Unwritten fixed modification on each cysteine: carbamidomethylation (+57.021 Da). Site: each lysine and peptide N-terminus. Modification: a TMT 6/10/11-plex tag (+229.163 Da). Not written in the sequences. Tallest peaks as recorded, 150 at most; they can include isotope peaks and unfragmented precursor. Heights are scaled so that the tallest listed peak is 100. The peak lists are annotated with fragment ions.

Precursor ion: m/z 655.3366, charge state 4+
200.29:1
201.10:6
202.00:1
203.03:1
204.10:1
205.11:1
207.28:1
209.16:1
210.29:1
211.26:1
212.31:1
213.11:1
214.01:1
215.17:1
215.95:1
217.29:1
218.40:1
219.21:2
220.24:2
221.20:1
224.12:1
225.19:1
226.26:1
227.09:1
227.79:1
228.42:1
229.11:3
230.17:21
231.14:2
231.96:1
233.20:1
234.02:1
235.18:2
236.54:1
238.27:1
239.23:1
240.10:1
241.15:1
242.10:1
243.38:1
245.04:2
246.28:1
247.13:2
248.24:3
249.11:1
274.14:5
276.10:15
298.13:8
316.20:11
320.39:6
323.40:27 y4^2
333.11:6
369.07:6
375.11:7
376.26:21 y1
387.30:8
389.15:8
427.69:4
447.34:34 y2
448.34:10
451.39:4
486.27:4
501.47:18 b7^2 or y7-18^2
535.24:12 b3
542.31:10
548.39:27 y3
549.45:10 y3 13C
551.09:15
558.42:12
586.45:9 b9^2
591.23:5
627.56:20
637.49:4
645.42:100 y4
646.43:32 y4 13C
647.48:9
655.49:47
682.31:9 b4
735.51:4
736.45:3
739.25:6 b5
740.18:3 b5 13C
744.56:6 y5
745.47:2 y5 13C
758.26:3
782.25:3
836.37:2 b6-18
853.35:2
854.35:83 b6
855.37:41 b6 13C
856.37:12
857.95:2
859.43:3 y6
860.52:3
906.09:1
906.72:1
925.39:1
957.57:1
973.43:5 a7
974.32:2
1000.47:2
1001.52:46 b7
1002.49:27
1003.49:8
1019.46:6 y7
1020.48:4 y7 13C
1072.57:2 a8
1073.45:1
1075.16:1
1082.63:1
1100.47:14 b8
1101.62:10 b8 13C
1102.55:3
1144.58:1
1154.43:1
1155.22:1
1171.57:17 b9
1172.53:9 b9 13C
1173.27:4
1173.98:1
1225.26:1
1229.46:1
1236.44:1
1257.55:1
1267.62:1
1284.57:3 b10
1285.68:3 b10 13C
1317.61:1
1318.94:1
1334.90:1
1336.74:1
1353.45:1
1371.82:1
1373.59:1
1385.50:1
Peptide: MSSFGDFVALSDICDVPTAK - confident
Modified residues: only the fixed ones
Elemental formula: C110[13C]8H186N24[15N]2O36S2
Precursor mass error: -0.0 ppm
Backbone bonds with an ion: 15 of 19
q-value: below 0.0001
Source protein: Bifunctional purine biosynthesis protein ATIC (Atic, Q9CWJ9)
Measured neutral mass: 2617.317 Da
Order not fixed by the main ion series: M1-S3, S11-I13

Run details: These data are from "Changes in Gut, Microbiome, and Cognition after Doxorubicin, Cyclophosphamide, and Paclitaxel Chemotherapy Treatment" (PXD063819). Organism(s): Mus musculus. The proteins were cleaved with trypsin. Tandem mass spectra were obtained on Orbitrap Eclipse. Fragments were measured at unit resolution, so match them within 0.5 m/z.